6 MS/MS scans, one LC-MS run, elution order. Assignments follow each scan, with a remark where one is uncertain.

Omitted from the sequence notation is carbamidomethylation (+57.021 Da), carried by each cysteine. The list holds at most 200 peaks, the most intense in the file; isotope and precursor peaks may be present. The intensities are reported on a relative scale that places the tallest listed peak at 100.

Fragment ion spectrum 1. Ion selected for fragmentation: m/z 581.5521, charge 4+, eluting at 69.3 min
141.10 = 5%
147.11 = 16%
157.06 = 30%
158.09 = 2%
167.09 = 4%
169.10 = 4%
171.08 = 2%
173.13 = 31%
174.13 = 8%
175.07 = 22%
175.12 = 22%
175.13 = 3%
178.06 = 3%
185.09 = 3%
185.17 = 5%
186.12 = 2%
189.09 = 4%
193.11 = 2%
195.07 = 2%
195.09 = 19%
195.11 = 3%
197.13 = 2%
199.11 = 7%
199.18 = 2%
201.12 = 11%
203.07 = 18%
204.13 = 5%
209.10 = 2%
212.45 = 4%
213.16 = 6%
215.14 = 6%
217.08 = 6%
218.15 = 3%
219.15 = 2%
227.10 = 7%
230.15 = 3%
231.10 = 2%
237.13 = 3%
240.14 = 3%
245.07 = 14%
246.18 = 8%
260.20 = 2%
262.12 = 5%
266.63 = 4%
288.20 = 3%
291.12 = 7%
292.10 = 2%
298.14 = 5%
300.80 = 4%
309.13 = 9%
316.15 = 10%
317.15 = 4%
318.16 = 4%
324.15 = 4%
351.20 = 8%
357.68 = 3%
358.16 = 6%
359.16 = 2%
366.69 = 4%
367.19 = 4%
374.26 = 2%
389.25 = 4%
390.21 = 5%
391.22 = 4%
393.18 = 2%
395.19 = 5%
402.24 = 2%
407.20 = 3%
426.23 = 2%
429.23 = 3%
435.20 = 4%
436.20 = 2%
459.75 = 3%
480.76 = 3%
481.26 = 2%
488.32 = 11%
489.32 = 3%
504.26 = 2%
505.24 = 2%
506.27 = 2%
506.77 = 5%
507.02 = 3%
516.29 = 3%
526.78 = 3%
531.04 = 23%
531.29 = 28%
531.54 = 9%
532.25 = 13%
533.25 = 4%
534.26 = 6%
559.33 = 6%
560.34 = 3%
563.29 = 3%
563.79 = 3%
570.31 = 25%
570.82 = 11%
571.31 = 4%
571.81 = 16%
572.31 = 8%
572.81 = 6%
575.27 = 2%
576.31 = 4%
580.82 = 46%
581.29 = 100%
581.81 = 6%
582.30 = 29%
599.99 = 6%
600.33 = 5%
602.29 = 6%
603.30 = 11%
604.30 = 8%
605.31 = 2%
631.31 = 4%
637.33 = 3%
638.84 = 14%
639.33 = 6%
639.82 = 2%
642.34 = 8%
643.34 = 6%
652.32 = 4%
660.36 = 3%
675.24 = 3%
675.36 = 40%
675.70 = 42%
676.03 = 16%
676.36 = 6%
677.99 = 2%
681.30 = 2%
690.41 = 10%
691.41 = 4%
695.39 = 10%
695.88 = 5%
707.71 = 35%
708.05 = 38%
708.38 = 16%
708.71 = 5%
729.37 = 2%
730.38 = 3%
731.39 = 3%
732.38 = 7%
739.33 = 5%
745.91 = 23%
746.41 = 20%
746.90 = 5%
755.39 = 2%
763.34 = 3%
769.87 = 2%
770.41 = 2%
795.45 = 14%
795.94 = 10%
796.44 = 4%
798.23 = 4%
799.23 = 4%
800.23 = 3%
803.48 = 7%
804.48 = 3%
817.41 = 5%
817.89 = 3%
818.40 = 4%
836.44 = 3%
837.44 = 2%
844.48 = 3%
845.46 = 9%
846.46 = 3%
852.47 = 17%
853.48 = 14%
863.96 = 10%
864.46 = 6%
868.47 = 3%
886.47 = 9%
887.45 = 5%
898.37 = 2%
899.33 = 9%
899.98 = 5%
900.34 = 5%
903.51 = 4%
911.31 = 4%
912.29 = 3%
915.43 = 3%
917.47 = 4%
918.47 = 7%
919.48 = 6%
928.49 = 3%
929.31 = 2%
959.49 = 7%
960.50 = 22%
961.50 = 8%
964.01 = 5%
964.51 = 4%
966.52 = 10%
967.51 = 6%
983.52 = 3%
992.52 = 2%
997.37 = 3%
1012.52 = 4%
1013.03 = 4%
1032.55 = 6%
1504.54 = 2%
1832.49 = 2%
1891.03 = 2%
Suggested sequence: SDPPEAHVTLHPRPEGDVTLR
Assignment confidence: 0.99
Runners-up: none found
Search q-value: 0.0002
Interpreted peaks:
mz,ion
158.09,y1-17
175.07,a2
175.12,y1
186.12,y3-18^2
203.07,b2
288.20,y2
298.14,int(PEA)
316.15,int(DVT)
317.15,int(DVT) iso1
324.15,int(PPE)
389.25,y3
426.23,y11^3
429.23,int(DVTL)
435.20,int(PEAH)
436.20,int(PEAH) iso1
488.32,y4
506.77,y18^4
507.02,y18^4 iso1
531.04,y19^4
531.29,y19^4 iso1
531.54,y19^4 iso2
532.25,int(PPEAH)
533.25,int(PPEAH) iso1
534.26,int(PEAHV)
570.31,y10^2
570.82,y10^2 iso1
576.31,y15^3
599.99,y16^3
600.33,y16^3 iso1
631.31,int(PPEAHV)
638.84,y11^2
660.36,y6
675.36,y18^3
675.70,y18^3 iso1
676.03,y18^3 iso2
676.36,y18^3 iso3
695.39,y12^2
707.71,y19^3
708.05,y19^3 iso1
708.38,y19^3 iso2
708.71,y19^3 iso3
745.91,y13^2
746.41,y13^2 iso1
795.45,y14^2
795.94,y14^2 iso1
796.44,y14^2 iso2
863.96,y15^2
864.46,y15^2 iso1
868.47,y8-18
886.47,y8
964.01,y17^2
964.51,y17^2 iso1
1012.52,y18^2
1013.03,y18^2 iso1

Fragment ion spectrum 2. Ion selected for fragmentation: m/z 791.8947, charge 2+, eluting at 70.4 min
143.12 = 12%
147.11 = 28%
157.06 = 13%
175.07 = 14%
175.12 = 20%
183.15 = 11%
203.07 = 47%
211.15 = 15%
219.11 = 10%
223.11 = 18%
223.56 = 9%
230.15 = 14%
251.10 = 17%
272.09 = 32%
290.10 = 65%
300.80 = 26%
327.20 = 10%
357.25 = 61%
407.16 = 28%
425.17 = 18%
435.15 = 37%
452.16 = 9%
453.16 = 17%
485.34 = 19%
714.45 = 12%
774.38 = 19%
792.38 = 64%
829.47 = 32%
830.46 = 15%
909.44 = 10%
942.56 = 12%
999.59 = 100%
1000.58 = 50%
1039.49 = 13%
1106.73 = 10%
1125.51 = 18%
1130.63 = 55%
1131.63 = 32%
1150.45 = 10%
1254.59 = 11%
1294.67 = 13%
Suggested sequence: SDSYMGLDQTKPLK
Assignment confidence: 0.99
Runners-up: none found
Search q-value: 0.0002
Interpreted peaks:
mz,ion
147.11,y1
175.07,a2
203.07,b2
223.11,int(SY-28)
230.15,int(TK)
251.10,int(SY)
272.09,b3-18
290.10,b3
327.20,int(TKP)
357.25,y3
425.17,a4
435.15,b4-18
453.16,b4
485.34,y4
714.45,y6
829.47,y7
942.56,y8
999.59,y9
1000.58,y9 iso1
1130.63,y10
1131.63,y10 iso1

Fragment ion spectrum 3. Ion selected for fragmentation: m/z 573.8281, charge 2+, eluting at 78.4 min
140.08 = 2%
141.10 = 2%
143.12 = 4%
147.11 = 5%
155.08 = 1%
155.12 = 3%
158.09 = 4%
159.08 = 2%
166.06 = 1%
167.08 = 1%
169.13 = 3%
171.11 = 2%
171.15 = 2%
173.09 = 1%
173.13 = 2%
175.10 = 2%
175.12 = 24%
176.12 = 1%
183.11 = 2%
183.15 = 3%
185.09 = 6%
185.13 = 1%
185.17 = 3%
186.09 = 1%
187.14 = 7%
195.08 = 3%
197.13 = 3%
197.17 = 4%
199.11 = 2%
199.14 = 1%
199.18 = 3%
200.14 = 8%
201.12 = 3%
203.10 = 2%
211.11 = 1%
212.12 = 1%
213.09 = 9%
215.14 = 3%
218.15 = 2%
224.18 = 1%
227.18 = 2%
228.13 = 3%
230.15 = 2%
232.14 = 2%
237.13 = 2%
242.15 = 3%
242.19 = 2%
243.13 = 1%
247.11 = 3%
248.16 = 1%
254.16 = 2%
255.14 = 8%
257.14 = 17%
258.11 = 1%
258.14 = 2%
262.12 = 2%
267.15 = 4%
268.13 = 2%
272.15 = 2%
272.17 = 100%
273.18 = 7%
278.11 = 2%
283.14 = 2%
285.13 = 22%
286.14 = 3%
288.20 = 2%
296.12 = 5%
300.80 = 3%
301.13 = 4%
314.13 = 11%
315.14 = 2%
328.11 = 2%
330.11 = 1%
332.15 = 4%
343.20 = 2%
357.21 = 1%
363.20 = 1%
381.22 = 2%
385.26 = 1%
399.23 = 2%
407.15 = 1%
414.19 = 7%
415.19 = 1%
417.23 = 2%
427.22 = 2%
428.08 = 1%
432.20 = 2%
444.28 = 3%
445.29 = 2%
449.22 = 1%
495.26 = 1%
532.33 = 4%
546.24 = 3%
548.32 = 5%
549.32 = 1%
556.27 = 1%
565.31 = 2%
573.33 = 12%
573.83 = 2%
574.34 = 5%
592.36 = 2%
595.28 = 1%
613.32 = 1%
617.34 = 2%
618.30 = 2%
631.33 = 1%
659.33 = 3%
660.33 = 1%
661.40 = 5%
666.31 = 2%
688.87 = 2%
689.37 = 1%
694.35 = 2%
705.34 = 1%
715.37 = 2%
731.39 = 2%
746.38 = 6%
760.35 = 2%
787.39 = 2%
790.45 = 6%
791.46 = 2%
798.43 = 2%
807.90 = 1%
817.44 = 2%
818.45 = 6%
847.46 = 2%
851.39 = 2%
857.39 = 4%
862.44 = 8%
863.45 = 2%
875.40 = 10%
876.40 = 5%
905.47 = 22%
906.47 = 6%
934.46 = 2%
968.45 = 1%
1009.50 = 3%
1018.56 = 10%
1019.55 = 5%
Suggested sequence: KIDELYLPR
Assignment confidence: 0.99
Runners-up: none found
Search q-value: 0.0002
Interpreted peaks:
mz,ion
158.09,y1-17
175.12,y1
176.12,y1 iso1
224.18,b2-18
242.19,b2
254.16,y2-18
255.14,y2-17
272.17,y2
273.18,y2 iso1
357.21,b3
385.26,y3
548.32,y4
549.32,y4 iso1
565.31,p-17^2
573.83,p^2
661.40,y5
790.45,y6
905.47,y7
1018.56,y8

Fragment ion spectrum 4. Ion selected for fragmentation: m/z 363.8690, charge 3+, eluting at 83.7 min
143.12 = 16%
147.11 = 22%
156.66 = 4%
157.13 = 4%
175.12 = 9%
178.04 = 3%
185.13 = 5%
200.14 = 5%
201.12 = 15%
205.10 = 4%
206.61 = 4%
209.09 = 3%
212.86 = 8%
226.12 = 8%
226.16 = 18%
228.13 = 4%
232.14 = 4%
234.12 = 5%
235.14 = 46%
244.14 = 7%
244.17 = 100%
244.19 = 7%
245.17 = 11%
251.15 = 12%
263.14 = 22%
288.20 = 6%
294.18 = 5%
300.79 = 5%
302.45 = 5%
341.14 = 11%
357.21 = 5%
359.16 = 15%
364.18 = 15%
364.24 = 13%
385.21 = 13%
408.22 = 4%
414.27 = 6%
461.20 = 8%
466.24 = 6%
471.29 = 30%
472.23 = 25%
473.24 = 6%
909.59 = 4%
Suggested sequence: DKDLFGGLPK
Assignment confidence: 0.99
Runners-up: none found
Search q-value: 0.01
Interpreted peaks:
mz,ion
147.11,y1
205.10,int(FG)
226.12,b2-18
226.16,y2-18
228.13,int(GGL)
244.17,y2
245.17,y2 iso1
341.14,b3-18
357.21,int(KDL)
359.16,b3
414.27,y4
471.29,y5
472.23,b4
473.24,b4 iso1

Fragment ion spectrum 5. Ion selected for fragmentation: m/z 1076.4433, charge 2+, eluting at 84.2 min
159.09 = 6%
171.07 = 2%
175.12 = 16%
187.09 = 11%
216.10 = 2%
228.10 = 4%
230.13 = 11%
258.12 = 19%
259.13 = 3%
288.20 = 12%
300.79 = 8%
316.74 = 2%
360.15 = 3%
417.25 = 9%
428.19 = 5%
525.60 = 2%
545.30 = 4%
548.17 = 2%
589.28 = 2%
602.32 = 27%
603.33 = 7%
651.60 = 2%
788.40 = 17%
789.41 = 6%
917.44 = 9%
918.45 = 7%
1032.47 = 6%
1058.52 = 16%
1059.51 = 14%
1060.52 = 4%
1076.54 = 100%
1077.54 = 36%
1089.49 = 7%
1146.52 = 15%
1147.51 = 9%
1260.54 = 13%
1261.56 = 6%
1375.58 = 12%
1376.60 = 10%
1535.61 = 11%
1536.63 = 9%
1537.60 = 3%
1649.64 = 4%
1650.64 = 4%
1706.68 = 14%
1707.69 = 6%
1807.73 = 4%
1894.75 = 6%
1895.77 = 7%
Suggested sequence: AWSTGNCDNGGDEWGQEIR
Assignment confidence: 0.99
Runners-up: none found
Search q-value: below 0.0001
Interpreted peaks:
mz,ion
159.09,W immonium
175.12,y1
230.13,a2
258.12,b2
259.13,b2 iso1
288.20,y2
360.15,int(STGN)
417.25,y3
428.19,b4-18
545.30,y4
602.32,y5
603.33,y5 iso1
788.40,y6
789.41,y6 iso1
917.44,y7
918.45,y7 iso1
1032.47,y8
1089.49,y9
1146.52,y10
1260.54,y11
1375.58,y12
1535.61,y13
1649.64,y14
1650.64,y14 iso1
1706.68,y15
1707.69,y15 iso1
1807.73,y16
1894.75,y17

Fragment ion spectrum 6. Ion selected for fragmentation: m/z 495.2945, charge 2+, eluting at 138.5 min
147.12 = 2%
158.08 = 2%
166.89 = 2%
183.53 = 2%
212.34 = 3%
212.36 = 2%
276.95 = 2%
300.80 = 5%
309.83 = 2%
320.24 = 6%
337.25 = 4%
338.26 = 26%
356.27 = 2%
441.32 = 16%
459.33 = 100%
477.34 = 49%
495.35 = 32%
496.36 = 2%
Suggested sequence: AGMSLAALKK
Assignment confidence: 0.60
Runners-up: none found
Interpreted peaks:
mz,ion
147.12,y1
441.32,y4-18
459.33,y4

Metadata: The material is from Rattus norvegicus. The sample: strain: Sprague-Dawley; material: liver; treatment: none (standard diet alone); dose: 0 mg/kg body weight; medium: standard diet; time: 12 weeks. Protease for the digest: trypsin. Acquisition: HCD on Q Exactive.